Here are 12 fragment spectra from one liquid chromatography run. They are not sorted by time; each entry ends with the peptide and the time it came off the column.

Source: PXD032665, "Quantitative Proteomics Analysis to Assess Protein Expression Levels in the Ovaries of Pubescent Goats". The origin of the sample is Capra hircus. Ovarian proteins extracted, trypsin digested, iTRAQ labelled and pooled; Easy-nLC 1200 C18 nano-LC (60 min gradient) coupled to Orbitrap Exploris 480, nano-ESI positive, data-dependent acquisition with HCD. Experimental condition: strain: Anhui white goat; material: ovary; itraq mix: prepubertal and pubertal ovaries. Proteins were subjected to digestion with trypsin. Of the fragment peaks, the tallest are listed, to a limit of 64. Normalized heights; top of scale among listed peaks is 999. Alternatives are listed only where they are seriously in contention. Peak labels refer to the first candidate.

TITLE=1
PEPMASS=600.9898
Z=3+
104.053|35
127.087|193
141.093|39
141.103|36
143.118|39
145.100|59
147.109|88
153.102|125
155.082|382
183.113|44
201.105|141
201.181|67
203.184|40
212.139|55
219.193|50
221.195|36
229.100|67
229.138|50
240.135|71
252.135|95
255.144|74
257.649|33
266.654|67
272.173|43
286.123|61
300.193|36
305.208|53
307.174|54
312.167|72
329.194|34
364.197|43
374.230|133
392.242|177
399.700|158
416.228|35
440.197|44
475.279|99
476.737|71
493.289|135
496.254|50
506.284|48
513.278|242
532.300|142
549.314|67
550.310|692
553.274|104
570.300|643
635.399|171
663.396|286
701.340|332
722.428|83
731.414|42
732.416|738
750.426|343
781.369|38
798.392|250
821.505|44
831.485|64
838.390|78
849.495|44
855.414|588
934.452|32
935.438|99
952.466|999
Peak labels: 104.053 immonium M, 127.087 PG-CO internal, 155.082 PG internal, 201.105 PM-CO internal, 229.100 PM internal, 252.135 PGP internal, 255.144 y2-NH3, 272.173 y2, 286.123 GPM internal, 300.193 ISV internal, 312.167 y3-NH3, 329.194 y3, 392.242 b1, 399.700 y8(2+), 416.228 y4, 440.197 PGPMG internal, 475.279 b2-H2O, 476.737 y10(2+), 493.289 b2, 496.254 y5-NH3, 513.278 y5, 532.300 b3-H2O, 550.310 b3, 553.274 y6-NH3, 570.300 y6, 635.399 a4, 663.396 b4, 701.340 y7, 732.416 b5-H2O, 750.426 b5, 781.369 y8-NH3, 798.392 y8, 821.505 a6, 831.485 b6-H2O, 838.390 y9-NH3, 849.495 b6, 855.414 y9, 934.452 y10-H2O, 935.438 y10-NH3, 952.466 y10
Candidates:
* (itraq8)-STGISVPGPMGPSGPR | 0.99
Elution time: 38.4 minutes

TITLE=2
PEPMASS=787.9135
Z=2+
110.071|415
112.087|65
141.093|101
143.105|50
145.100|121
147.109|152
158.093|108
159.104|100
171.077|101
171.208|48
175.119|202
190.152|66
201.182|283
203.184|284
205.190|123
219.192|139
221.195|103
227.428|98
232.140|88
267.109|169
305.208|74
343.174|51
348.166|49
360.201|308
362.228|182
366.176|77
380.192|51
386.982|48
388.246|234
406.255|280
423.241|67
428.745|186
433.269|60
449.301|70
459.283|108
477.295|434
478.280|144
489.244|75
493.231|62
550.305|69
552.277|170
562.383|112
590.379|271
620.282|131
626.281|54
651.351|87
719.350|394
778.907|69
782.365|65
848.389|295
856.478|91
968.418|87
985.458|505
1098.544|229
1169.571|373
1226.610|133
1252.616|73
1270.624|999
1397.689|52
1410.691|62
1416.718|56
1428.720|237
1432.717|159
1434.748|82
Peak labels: 110.071 immonium H, 112.087 immonium R-NH3, 158.093 y1-NH3, 175.119 y1, 232.140 y2, 267.109 HE internal, 343.174 y3-NH3, 348.166 HEV-H2O internal, 360.201 y3, 366.176 HEV internal, 380.192 IHE internal, 406.255 b1, 428.745 b5(2+), 449.301 a2, 459.283 b2-H2O, 477.295 b2, 478.280 b6(2+), 489.244 y4, 493.231 y8(2+), 562.383 a3, 590.379 b3, 620.282 y5, 719.350 y6, 778.907 prec-H2O(2+), 848.389 y7, 856.478 b5, 968.418 y8-NH3, 985.458 y8, 1098.544 y9, 1169.571 y10
Candidates:
* (itraq8)-TAIHEVMEQGR | 0.99
Elution time: 30.7 minutes

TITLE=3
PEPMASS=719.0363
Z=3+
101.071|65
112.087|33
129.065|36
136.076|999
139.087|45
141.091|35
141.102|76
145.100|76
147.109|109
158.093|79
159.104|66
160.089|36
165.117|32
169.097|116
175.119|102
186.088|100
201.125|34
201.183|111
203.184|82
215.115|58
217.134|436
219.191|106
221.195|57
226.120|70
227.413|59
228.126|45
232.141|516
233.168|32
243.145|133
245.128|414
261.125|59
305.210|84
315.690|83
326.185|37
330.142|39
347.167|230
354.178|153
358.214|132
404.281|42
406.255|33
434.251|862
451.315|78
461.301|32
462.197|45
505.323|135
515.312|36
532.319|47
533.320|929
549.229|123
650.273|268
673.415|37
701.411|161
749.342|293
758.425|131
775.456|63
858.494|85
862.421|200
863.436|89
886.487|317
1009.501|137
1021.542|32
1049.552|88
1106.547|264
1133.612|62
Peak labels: 101.071 immonium Q, 112.087 immonium R-NH3, 129.065 AG internal, 136.076 immonium Y, 141.102 PA-CO internal, 158.093 y1-NH3, 169.097 PA internal, 175.119 y1, 186.088 GQ internal, 201.125 VT internal, 215.115 y2-NH3, 217.134 PF-CO internal, 226.120 PAG internal, 232.141 y2, 245.128 PF internal, 261.125 YP internal, 305.210 intact tag, 330.142 y3-NH3, 347.167 y3, 354.178 PAGQ internal, 358.214 PFI internal, 406.255 a1, 434.251 b1, 462.197 y4, 505.323 a2, 515.312 b2-H2O, 533.320 b2, 549.229 y5, 650.273 y6, 673.415 a4, 701.411 b4, 749.342 y7, 758.425 b5, 858.494 a6, 862.421 y8, 886.487 b6, 1009.501 y9, 1049.552 b7, 1106.547 y10
Candidates:
* (itraq8)-EVPAGQYPFIVTSDDGR | 0.99
Elution time: 46.0 minutes

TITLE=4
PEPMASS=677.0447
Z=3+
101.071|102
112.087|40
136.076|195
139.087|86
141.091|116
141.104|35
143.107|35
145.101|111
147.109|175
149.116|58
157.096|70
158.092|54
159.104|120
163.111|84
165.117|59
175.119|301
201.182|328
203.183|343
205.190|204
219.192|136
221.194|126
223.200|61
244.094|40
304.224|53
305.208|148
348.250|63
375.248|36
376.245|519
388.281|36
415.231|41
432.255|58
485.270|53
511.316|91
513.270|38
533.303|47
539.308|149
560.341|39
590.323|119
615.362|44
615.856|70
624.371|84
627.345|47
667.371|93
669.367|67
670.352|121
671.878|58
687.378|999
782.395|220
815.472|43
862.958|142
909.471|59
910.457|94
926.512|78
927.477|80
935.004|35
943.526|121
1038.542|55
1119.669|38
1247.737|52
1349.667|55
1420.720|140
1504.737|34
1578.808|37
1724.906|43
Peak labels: 101.071 immonium Q, 112.087 immonium R-NH3, 136.076 immonium Y, 158.092 y1-NH3, 175.119 y1, 244.094 QD internal, 348.250 a1, 376.245 b1, 415.231 y4-NH3, 432.255 y4, 511.316 a2, 533.303 y5, 539.308 b2, 560.341 y8(2+), 590.323 y6, 615.362 y9-H2O(2+), 615.856 y9-NH3(2+), 624.371 y9(2+), 667.371 b3, 669.367 y7-H2O, 670.352 y7-NH3, 671.878 b6(2+), 687.378 y7, 782.395 b4, 862.958 b11-NH3(2+), 910.457 b5, 1119.669 y8, 1247.737 y9, 1724.906 b11-NH3
Candidates:
* (itraq8)-AYQDQK(itraq8)PGTSGLR | 0.99
Elution time: 26.7 minutes

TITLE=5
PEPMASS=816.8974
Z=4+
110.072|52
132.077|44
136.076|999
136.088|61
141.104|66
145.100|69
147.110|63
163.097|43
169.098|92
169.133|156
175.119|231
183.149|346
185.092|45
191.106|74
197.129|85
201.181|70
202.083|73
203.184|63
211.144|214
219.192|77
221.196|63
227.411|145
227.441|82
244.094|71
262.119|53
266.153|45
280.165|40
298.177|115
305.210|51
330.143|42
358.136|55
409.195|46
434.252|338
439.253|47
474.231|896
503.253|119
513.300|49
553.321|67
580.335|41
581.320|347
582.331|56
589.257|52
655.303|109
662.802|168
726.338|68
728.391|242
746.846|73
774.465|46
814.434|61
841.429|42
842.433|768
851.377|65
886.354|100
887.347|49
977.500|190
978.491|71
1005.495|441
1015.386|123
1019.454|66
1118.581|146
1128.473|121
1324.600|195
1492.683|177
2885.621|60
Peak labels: 110.072 immonium H, 136.076 immonium Y, 169.098 PA internal, 169.133 PV-CO internal, 175.119 y1, 183.149 LP-CO internal, 185.092 PS internal, 197.129 PV internal, 202.083 SN internal, 211.144 LP internal, 244.094 QD internal, 262.119 FN internal, 280.165 PLS-H2O internal, 298.177 PLS internal, 305.210 intact tag, 330.143 SNQ internal, 358.136 NQD internal, 434.252 b1, 439.253 PVLE internal, 474.231 y4, 581.320 b2, 589.257 y5, 655.303 PLSNQD internal, 662.802 y11(2+), 728.391 b3, 746.846 y13(2+), 814.434 a4, 842.433 b4, 886.354 y7, 977.500 a5, 1005.495 b5, 1015.386 y8, 1118.581 b6, 1128.473 y9, 1324.600 y11, 1492.683 y13
Candidates:
* (itraq8)-EFFNYLPLSNQDPAPVLEC(cam)HDPSDR | 0.99
Elution time: 55.1 minutes

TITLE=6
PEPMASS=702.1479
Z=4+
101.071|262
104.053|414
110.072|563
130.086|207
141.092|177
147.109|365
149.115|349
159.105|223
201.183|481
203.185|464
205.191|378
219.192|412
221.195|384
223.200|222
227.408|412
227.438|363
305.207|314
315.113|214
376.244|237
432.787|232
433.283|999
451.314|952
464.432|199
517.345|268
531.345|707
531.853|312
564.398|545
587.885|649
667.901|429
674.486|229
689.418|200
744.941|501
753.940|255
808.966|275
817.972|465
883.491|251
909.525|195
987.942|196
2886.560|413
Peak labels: 101.071 immonium Q, 104.053 immonium M, 305.207 intact tag, 376.244 b1, 433.283 b3(2+), 451.314 y1, 531.345 b5(2+), 564.398 y2, 587.885 b6(2+), 667.901 b7(2+), 744.941 b9-H2O(2+), 753.940 b9(2+), 808.966 b10-H2O(2+), 817.972 b10(2+), 883.491 b11(2+)
Candidates:
* (itraq8)-AGK(itraq8)PVIC(cam)ATQMLESM(ox)IK(itraq8) | 0.95
Elution time: 49.3 minutes

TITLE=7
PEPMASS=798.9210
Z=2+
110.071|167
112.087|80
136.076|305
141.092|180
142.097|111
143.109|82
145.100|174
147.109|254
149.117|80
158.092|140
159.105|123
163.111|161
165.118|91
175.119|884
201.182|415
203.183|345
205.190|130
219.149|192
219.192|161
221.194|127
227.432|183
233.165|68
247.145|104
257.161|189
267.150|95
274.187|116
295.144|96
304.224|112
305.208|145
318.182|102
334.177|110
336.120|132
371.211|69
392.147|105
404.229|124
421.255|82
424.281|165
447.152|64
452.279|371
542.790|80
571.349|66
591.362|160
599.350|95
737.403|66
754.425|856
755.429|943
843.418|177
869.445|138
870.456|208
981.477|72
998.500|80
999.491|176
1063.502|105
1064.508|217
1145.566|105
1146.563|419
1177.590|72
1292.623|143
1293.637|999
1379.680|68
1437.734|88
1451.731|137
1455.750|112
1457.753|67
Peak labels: 112.087 immonium R-NH3, 136.076 immonium Y, 158.092 y1-NH3, 175.119 y1, 257.161 y2-NH3, 274.187 y2, 318.182 GLF internal, 334.177 YGL internal, 336.120 DYG internal, 392.147 FED internal, 404.229 y3-NH3, 421.255 y3, 424.281 a1, 452.279 b1, 571.349 a2, 591.362 y5, 599.350 b2, 737.403 y6-NH3, 754.425 y6, 843.418 b4, 869.445 y7, 998.500 y8, 1063.502 b6, 1145.566 y9
Candidates:
* (itraq8)-FFEDYGLFVR | 0.99
Elution time: 57.4 minutes

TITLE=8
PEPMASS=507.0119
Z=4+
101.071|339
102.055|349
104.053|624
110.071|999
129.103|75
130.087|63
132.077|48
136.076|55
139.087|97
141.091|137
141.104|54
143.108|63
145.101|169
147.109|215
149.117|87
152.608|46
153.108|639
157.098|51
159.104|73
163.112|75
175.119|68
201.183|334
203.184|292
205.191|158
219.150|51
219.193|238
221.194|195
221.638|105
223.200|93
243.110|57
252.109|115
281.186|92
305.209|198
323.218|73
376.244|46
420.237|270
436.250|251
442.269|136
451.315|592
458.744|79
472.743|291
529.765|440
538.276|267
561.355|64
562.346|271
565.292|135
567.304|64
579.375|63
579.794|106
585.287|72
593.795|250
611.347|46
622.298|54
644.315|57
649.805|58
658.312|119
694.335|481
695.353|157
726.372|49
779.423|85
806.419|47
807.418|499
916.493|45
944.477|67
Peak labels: 101.071 immonium Q, 102.055 immonium E, 104.053 immonium M, 110.071 immonium H, 252.109 HN internal, 305.209 intact tag, 420.237 y4(2+), 436.250 b1, 451.315 y1, 472.743 b5(2+), 529.765 b6(2+), 562.346 y2-NH3, 565.292 b2, 579.375 y2, 585.287 b7-NH3(2+), 593.795 b7(2+), 649.805 b8-NH3(2+), 658.312 b8(2+), 694.335 b3, 779.423 a4, 807.418 b4, 944.477 b5
Candidates:
* (itraq8)-MEELHNQEMQK(itraq8) | 0.99
Elution time: 31.4 minutes

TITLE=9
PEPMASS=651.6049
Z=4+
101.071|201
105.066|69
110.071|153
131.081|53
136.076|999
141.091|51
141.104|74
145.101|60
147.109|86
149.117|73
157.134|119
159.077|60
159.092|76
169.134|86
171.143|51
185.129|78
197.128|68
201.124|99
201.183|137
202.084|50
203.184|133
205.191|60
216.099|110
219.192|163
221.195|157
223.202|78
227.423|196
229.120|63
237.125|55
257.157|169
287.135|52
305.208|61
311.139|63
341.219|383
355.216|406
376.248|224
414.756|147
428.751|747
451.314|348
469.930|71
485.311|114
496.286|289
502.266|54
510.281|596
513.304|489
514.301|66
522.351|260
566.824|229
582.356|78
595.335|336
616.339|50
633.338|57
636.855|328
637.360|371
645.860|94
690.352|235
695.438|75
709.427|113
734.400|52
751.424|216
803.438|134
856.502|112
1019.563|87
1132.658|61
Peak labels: 101.071 immonium Q, 110.071 immonium H, 131.081 GT-CO internal, 136.076 immonium Y, 157.134 AL-CO internal, 159.077 GT internal, 169.134 PV-CO internal, 185.129 AL internal, 197.128 PV internal, 216.099 SQ internal, 257.157 b2(2+), 287.135 SQA internal, 311.139 FY internal, 355.216 b4(2+), 376.248 b1, 428.751 b5(2+), 451.314 y1, 485.311 a2, 510.281 b6(2+), 513.304 b2, 522.351 y2, 566.824 b7(2+), 582.356 a3, 595.335 b8(2+), 636.855 b9-H2O(2+), 637.360 b9-H2O(2+) iso1, 645.860 b9(2+), 709.427 b4, 734.400 y4-NH3, 751.424 y4, 856.502 b5, 1019.563 b6, 1132.658 b7
Candidates:
* (itraq8)-AHPVFYLGTYSQALNDAK(itraq8) | 0.99
Elution time: 46.9 minutes

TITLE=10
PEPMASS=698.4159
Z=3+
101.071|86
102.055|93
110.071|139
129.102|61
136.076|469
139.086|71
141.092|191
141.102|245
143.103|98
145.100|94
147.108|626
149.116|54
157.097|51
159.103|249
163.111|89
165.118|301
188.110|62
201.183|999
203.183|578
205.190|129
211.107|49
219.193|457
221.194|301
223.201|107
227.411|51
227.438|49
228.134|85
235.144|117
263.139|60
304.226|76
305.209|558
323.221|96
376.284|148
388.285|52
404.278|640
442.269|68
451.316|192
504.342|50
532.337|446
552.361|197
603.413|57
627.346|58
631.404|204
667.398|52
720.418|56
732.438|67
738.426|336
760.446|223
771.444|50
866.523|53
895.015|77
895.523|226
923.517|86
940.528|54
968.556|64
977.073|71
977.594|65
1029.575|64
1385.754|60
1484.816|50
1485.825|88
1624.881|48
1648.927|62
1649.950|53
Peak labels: 101.071 immonium Q, 102.055 immonium E, 136.076 immonium Y, 305.209 intact tag, 376.284 a1, 404.278 b1, 451.316 y1, 504.342 a2, 532.337 b2, 552.361 y2, 603.413 a3, 631.404 b3, 667.398 y6(2+), 720.418 y4-H2O, 738.426 y4, 760.446 b4, 771.444 b8(2+), 923.517 b5
Candidates:
* (itraq8)-VQVEYK(itraq8)GETK(itraq8) | 0.99
Elution time: 28.6 minutes

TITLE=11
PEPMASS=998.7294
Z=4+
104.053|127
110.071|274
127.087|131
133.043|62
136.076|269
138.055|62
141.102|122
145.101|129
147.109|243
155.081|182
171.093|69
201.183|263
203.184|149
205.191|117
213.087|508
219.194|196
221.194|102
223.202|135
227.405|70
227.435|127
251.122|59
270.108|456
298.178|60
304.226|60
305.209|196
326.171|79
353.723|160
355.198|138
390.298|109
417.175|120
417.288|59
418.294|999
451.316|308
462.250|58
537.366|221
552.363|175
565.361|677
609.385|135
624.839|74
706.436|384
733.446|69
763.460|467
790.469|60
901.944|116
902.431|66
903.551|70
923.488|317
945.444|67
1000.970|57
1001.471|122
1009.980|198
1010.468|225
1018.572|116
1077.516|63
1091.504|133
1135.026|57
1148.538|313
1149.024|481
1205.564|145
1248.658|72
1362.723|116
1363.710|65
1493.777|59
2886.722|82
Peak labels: 104.053 immonium M, 110.071 immonium H, 127.087 GP-CO internal, 133.043 immonium C(cam), 136.076 immonium Y, 155.081 GP internal, 213.087 PD internal, 270.108 GPD internal, 305.209 intact tag, 326.171 PDI internal, 353.723 y4(2+), 390.298 a1, 417.175 FGPD internal, 418.294 b1, 451.316 y1, 462.250 y6(2+), 537.366 a2, 552.363 y2, 565.361 b2, 609.385 y3, 624.839 y9(2+), 706.436 y4, 733.446 b4, 763.460 y5, 790.469 b5, 901.944 b14(2+), 903.551 b6, 923.488 y6, 945.444 b15(2+), 1000.970 b16-H2O(2+), 1001.471 b16-NH3(2+), 1009.980 b16(2+), 1018.572 b7, 1091.504 b17(2+), 1148.538 b18(2+), 1248.658 y9, 1362.723 b10, 1493.777 b11
Candidates:
* (itraq8)-LFPAGLDQTDMHGDSEYNIMFGPDIC(cam)GPGTK(itraq8) | 0.99
Elution time: 56.2 minutes

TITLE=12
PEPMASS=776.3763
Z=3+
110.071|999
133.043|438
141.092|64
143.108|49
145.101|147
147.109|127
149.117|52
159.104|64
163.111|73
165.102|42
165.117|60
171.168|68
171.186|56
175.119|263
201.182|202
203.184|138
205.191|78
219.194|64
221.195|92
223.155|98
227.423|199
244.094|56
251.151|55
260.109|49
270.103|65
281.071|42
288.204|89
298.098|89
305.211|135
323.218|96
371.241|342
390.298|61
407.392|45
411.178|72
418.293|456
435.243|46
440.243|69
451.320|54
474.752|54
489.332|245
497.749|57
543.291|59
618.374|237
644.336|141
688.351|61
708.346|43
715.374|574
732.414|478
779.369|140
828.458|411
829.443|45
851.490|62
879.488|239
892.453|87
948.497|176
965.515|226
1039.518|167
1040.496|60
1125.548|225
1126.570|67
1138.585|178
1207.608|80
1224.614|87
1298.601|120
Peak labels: 110.071 immonium H, 133.043 immonium C(cam), 175.119 y1, 223.155 HL-CO internal, 244.094 EN internal, 251.151 HL internal, 270.103 C(cam)H-CO internal, 288.204 y2, 298.098 C(cam)H internal, 305.211 intact tag, 371.241 y3-CH4SO, 390.298 a1, 411.178 C(cam)HL internal, 418.293 b1, 435.243 y3, 489.332 b2, 543.291 y5-CH4SO, 618.374 b3, 644.336 y6-CH4SO, 708.346 y6, 715.374 y7-CH4SO, 732.414 b4, 779.369 y7, 828.458 y8-CH4SO, 851.490 a5, 879.488 b5, 892.453 y8, 965.515 y9-CH4SO, 1039.518 b6, 1125.548 y10-CH4SO, 1138.585 b7, 1224.614 y11-CH4SO, 1298.601 b8
Candidates:
* (itraq8)-LAENFC(cam)VC(cam)HLATGDM(ox)LR | 0.99
Elution time: 44.5 minutes